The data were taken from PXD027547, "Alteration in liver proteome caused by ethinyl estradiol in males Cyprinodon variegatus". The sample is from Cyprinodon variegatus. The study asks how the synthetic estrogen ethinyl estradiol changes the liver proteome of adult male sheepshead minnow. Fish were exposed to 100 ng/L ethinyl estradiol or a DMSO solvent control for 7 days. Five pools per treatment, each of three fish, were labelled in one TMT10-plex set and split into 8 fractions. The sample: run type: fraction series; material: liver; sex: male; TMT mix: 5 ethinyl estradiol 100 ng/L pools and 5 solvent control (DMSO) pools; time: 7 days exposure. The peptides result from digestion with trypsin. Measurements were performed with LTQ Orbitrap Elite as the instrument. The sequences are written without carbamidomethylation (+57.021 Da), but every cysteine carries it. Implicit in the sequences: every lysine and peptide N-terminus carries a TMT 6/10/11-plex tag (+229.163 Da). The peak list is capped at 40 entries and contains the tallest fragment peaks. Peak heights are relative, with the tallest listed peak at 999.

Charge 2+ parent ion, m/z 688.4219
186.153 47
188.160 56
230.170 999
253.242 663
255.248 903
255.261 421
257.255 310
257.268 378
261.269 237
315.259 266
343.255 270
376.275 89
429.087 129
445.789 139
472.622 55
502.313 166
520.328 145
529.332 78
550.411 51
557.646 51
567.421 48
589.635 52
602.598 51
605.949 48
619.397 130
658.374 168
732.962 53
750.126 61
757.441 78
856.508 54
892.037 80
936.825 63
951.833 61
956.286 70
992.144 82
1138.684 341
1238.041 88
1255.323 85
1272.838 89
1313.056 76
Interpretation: LWEVVSGK (prob. 0.75)
Neutral mass: 1374.829 Da
Matched peaks: whole tag = 230.170, a1 = 315.259, b1 = 343.255, y1 = 376.275, y3-H2O = 502.313, y3 = 520.328, b2 = 529.332, y4 = 619.397, b3 = 658.374, b4 = 757.441, b5 = 856.508